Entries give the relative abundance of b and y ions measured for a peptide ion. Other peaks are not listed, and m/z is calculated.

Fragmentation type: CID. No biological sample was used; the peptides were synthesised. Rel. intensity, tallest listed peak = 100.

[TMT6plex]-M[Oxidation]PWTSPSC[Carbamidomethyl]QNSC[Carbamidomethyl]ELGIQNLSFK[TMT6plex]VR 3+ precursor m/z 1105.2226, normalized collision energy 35
[1469.2311,100] <y23++>;
[1233.6251,36] <y19++>;
[940.5167,21] <y14++>;
[997.5381,21] <y15++>;
[1277.1412,21] <y20++>;
[1390.8368,21] <y10>;
[377.2056,14] <b1>;
[752.4641,14] <y11++>;
[848.4174,14] <b5>;
[865.5457,14] <y5>;
[1220.7313,14] <y8>;
[1327.6650,14] <y21++>;
[1570.2744,14] <b23++>;
[610.8693,7] <y8++>;
[695.9221,7] <y10++>;
[897.0007,7] <y13++>;
[1061.5675,7] <y16++>

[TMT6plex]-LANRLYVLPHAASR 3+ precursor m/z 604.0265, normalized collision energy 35
[586.8713,100] <b8++>;
[638.3369,76] <y6>;
[818.4802,55] <b13++>;
[774.9642,38] <b12++>;
[530.3292,33] <b7++>;
[703.9271,31] <b10++>;
[734.4126,29] <y13++>;
[739.4457,26] <b11++>;
[751.4210,21] <y7>;
[343.2543,19] <b1>;
[480.7950,19] <b6++>;
[635.3976,19] <b9++>;
[404.2252,14] <y4>;
[850.4894,14] <y8>;
[175.1190,12] <y1>;
[342.7213,12] <b4++>;
[414.2914,12] <b2>;
[507.2800,12] <y9++>;
[541.2841,12] <y5>;
[1013.5527,12] <y9>;
[319.6721,10] <y6++>;
[333.1881,10] <y3>;
[376.2141,10] <y7++>;
[528.3343,10] <b3>;
[797.5195,10] <b5>;
[1059.6512,10] <b7>;
[1172.7354,10] <b8>;
[271.1457,7] <y5++>;
[698.8940,7] <y12++>;
[262.1510,5] <y2>;
[399.2634,5] <b5++>;
[563.8220,5] <y10++>;
[684.4354,5] <b4>;
[960.5828,5] <b6>;
[1126.6367,5] <y10>;
[641.8726,2] <y11++>

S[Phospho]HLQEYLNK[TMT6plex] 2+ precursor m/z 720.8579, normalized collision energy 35
[1023.5672,100] <y6>;
[490.3187,64] <y2>;
[766.4661,55] <y4>;
[376.2757,52] <y1>;
[895.5087,50] <y5>;
[603.4027,44] <y3>;
[1136.6512,29] <y7>;
[675.2498,28] <b5>;
[546.2072,24] <b4>;
[448.2580,20] <y5++>;
[838.3131,19] <b6>;
[418.1486,17] <b3>;
[951.3972,17] <b7>;
[533.2237,15] <b8++>;
[637.3588,15] <y8++>;
[1065.4401,15] <b8>;
[305.0645,14] <b2>;
[568.8293,7] <y7++>;
[338.1285,3] <b5++>;
[476.2022,3] <b7++>;
[383.7367,2] <y4++>;
[512.2872,2] <y6++>

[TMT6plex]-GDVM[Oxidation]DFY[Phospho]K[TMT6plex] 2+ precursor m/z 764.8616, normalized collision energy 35
[402.2186,100] <b2>;
[1127.5045,59] <y6>;
[501.2870,40] <b3>;
[881.4008,36] <y4>;
[619.3054,24] <y2>;
[1028.4362,23] <y5>;
[648.3224,21] <b4>;
[376.2757,18] <y1>;
[910.4178,9] <b6>;
[1153.4474,9] <b7>;
[766.3738,8] <y3>;
[1242.5315,7] <y7>;
[287.1917,6] <b1>

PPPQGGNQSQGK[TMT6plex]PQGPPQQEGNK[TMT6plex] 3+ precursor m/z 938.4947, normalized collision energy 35
[1310.1857,100] <y21++>;
[1408.7382,61] <y11>;
[912.0125,47] <y13++>;
[703.3729,44] <b12++>;
[1126.6053,42] <y8>;
[704.8727,33] <y11++>;
[1311.6854,33] <y10>;
[563.8063,31] <y8++>;
[1197.6299,31] <y19++>;
[1134.0719,28] <b20++>;
[1183.6268,28] <y9>;
[547.3401,25] <y3>;
[815.9286,25] <b14++>;
[844.4393,25] <b15++>;
[1405.7385,19] <b12>;
[1029.5526,17] <y7>;
[804.4413,14] <y5>;
[592.3171,11] <y9++>;
[1219.6041,11] <b22++>;
[376.2757,8] <y1>;
[676.3827,8] <y4>;
[976.0417,8] <y14++>;
[1140.6085,8] <y17++>;
[1169.1193,8] <y18++>;
[420.2242,6] <b4>;
[648.3100,6] <b7>;
[656.3464,6] <y10++>;
[776.3686,6] <b8>;
[863.4006,6] <b9>;
[883.5017,6] <y12++>;
[892.9657,6] <b16++>;
[991.4592,6] <b10>;
[1005.5214,6] <b18++>;
[1083.5870,6] <y16++>;
[490.3187,3] <y2>;
[1261.6592,3] <y20++>;
[1358.7120,3] <y22++>;
[1630.8499,3] <b14>;
[1687.8713,3] <b15>

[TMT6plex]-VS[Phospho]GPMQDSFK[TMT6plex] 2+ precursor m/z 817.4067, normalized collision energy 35
[1138.5764,100] <y8>;
[610.3762,92] <y3>;
[1024.4373,46] <b7>;
[376.2757,39] <y1>;
[725.4031,31] <y4>;
[1081.5549,20] <y7>;
[329.2386,17] <b1>;
[496.2370,13] <b2>;
[1258.5376,12] <b9>;
[781.3517,10] <b5>;
[909.4103,9] <b6>;
[523.3442,8] <y2>;
[853.4617,7] <y5>;
[1305.5748,7] <y9>;
[553.2584,5] <b3>;
[653.2910,3] <y9++>;
[984.5022,3] <y6>;
[427.2345,2] <y5++>;
[541.2811,2] <y7++>;
[1111.4692,2] <b8>;
[492.7547,1] <y6++>;
[650.3112,1] <b4>

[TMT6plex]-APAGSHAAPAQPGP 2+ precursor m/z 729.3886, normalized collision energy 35
[594.8198,100] <b11++>;
[892.4838,56] <b8>;
[1188.6323,43] <b11>;
[671.8569,35] <b13++>;
[566.2933,19] <y6>;
[270.1448,14] <y3>;
[446.7455,11] <b8++>;
[530.7905,11] <b10++>;
[821.4467,11] <b7>;
[637.3304,7] <y7>;
[1060.5171,6] <y12>;
[411.2270,5] <b7++>;
[708.3675,5] <y8>;
[750.4096,5] <b6>;
[613.3507,4] <b5>;
[643.3462,4] <b12++>;
[301.2073,3] <b1>;
[1157.5698,2] <y13>;
[398.2034,1] <y4>;
[469.2405,1] <y5>;
[495.2719,1] <b9++>;
[989.4799,1] <y11>

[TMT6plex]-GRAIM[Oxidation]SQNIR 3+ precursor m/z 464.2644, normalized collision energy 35
[443.2928,100] <b2>;
[552.8008,4] <y9++>;
[617.3365,4] <y5>;
[608.8371,3] <b9++>;
[175.1190,1] <y1>

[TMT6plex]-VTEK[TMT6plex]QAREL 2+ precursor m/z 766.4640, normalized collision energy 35
[700.9167,100] <b8++>;
[636.3954,81] <b7++>;
[1203.6895,47] <y8>;
[973.5992,31] <y6>;
[487.3032,25] <y6++>;
[616.3413,23] <y5>;
[559.3289,22] <b3>;
[602.3484,15] <y8++>;
[329.2386,11] <b1>;
[430.2863,8] <b2>;
[488.2827,6] <y4>;
[551.8245,6] <y7++>;
[558.3448,6] <b6++>;
[1044.6454,6] <b5>;
[417.2456,5] <y3>;
[1115.6825,5] <b6>;
[522.8263,4] <b5++>;
[916.5868,3] <b4>;
[1102.6418,2] <y7>

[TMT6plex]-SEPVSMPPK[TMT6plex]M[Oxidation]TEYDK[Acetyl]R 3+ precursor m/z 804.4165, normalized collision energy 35
[1034.0126,100] <b14++>;
[345.2245,63] <y2>;
[776.4056,33] <y10++>;
[983.5024,26] <y14++>;
[860.4385,21] <b6>;
[446.2448,19] <b2>;
[1119.0653,16] <b15++>;
[729.3980,15] <b5>;
[894.9675,13] <b12++>;
[376.6823,11] <y5++>;
[706.4046,11] <b9++>;
[623.3148,8] <y4>;
[230.6293,6] <y3++>;
[752.3574,6] <y5>;
[460.2514,5] <y3>;
[543.2976,5] <b3>;
[642.3660,5] <b4>;
[727.8792,5] <y9++>;
[779.9223,5] <b10++>;
[853.4050,5] <y6>;
[1454.7511,5] <y9>;
[830.4462,4] <b11++>;
[885.4418,4] <y12++>;
[317.2022,3] <b1>;
[679.3528,3] <y8++>;
[934.9760,3] <y13++>;
[976.4991,3] <b13++>;
[1000.4404,3] <y7>;
[1558.8374,3] <b10>;
[957.4913,2] <b7>;
[1048.0237,2] <y15++>;
[1551.8038,2] <y10>;
[312.1610,1] <y4++>

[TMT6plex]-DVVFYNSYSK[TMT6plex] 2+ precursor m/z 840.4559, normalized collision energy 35
[543.3340,100] <b3>;
[1137.5778,99] <y7>;
[345.1971,87] <b1>;
[444.2656,73] <b2>;
[690.4024,73] <b4>;
[990.5094,66] <y6>;
[1236.6462,48] <y8>;
[827.4460,46] <y5>;
[713.4031,45] <y4>;
[463.3078,36] <y2>;
[853.4657,26] <b5>;
[967.5087,26] <b6>;
[626.3711,24] <y3>;
[376.2757,23] <y1>;
[1335.7146,23] <y9>;
[1054.5406,12] <b7>;
[1217.6040,12] <b8>;
[1304.6360,11] <b9>;
[618.8267,2] <y8++>

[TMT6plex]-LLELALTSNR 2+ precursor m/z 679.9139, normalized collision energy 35
[585.3809,100] <b3>;
[769.5021,96] <b5>;
[1016.5735,92] <y9>;
[774.4468,85] <y7>;
[343.2543,61] <b1>;
[903.4894,57] <y8>;
[882.5862,56] <b6>;
[698.4650,49] <b4>;
[661.3628,41] <y6>;
[456.3383,38] <b2>;
[590.3256,21] <y5>;
[1184.7089,19] <b9>;
[477.2416,18] <y4>;
[983.6339,18] <b7>;
[376.1939,8] <y3>;
[289.1619,2] <y2>;
[1070.6659,2] <b8>

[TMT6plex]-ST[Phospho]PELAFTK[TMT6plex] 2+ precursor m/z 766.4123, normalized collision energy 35
[1034.6084,100] <y7>;
[498.2162,17] <b2>;
[695.4290,7] <y4>;
[808.5130,4] <y5>;
[376.2757,3] <y1>;
[624.3918,3] <y3>;
[317.2022,2] <b1>;
[477.3234,2] <y2>;
[724.3116,2] <b4>;
[837.3957,2] <b5>;
[908.4328,2] <b6>

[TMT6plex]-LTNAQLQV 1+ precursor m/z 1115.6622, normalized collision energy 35
[998.5832,100] <b7>;
[870.5247,82] <b6>;
[757.4406,78] <b5>;
[629.3820,20] <b4>;
[558.3448,18] <b3>;
[444.3019,8] <b2>;
[672.3675,4] <y6>